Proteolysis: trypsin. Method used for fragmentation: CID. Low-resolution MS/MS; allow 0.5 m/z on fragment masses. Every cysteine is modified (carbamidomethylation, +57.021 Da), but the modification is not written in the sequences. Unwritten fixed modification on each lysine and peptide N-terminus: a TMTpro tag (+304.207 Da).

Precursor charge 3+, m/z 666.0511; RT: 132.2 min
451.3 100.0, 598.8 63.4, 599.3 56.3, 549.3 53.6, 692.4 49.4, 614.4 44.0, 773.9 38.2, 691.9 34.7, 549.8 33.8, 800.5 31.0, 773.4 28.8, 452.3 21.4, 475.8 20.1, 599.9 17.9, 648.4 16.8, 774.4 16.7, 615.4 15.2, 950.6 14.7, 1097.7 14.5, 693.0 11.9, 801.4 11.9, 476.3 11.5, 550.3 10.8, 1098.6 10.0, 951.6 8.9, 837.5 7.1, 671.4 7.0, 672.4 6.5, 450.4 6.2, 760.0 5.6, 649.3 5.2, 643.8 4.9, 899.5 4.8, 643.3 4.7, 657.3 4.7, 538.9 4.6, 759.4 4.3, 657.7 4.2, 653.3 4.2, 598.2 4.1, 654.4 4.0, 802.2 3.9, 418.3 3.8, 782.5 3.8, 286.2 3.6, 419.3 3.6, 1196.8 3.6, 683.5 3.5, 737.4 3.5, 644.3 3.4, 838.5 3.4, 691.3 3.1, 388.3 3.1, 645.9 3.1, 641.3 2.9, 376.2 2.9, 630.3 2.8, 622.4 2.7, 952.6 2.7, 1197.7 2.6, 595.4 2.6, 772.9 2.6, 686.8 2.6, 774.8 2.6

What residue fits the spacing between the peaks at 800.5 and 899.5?
The residue matching the gap of 99.0 is valine (V), residue mass 99.1.

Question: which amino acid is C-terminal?
Lysine, K.

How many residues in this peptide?
12 amino acid residues.

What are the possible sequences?
IGSFQLFVEGYK
Chance of being right: 99%

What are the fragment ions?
{"b1": 418.3, "y5^2+": 450.4, "y1": 451.3, "y1 13C": 452.3, "b6^2+": 475.8, "b7^2+": 549.3, "b8^2+": 598.8, "y2": 614.4, "y2 13C": 615.4, "y3": 671.4, "b10^2+": 691.9, "b11^2+": 773.4, "y4-18": 782.5, "y4": 800.5, "y4 13C": 801.4, "b5": 837.5, "b5 13C": 838.5, "y5": 899.5, "b6": 950.6, "b6 13C": 951.6, "b7": 1097.7, "b7 13C": 1098.6, "b8": 1196.8, "b8 13C": 1197.7}

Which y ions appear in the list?
y1, y2, y3, y4 and y5.

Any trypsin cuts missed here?
There are none.

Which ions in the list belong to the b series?
b1, b5, b6, b7, b8, b10 and b11.